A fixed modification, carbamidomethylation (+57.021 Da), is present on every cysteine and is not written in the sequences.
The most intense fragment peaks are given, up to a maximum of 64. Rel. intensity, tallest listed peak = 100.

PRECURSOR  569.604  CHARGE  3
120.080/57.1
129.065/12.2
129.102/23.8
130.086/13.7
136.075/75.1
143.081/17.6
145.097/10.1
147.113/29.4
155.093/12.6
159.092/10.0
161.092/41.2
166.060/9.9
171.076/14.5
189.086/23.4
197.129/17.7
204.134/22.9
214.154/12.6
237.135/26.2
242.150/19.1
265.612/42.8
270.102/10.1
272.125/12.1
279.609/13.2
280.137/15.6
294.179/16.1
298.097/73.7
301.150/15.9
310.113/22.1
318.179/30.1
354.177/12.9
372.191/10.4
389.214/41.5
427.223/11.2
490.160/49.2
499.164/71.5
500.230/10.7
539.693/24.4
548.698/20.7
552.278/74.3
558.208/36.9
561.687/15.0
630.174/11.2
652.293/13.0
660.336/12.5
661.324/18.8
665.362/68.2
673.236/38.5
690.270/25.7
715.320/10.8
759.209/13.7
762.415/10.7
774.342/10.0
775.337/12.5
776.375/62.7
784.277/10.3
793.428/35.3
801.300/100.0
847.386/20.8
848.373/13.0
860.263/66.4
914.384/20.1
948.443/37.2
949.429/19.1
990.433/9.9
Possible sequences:
- HCPYDQLQIYANGK, probability 99%
Elemental formula: C75H111N21O23S; Matched intensity: 49%; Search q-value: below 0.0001; Precursor neutral mass: 1705.790 Da
Peak identities: y1+ 147.113 | y2+ 204.134 | y3+ 318.179 | y4+ 389.214 | y5+ 552.278 | y6+ 665.362 | y7+ 793.428 | b2+ 298.097 | b4+ 558.208 | b4++ 279.609 | b5+ 673.236 | b6+ 801.300 | b7+ 914.384 | y1-H2O+ 129.102 | y1-NH3+ 130.086 | y3-NH3+ 301.150 | y4-NH3+ 372.191 | y13-H2O++ 776.375 | b6-NH3+ 784.277 | a2+ 270.102 | internal QL-CO 214.154 | internal QL 242.150 | Y immonium 136.075

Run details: The sample analysed here came from Homo sapiens. Sample details: material: L-PRF conditioned medium; extract: conditioned medium, 3 kDa ultrafiltration. Proteolysis: trypsin. MS2 spectra: HCD, acquired on LTQ Orbitrap Elite.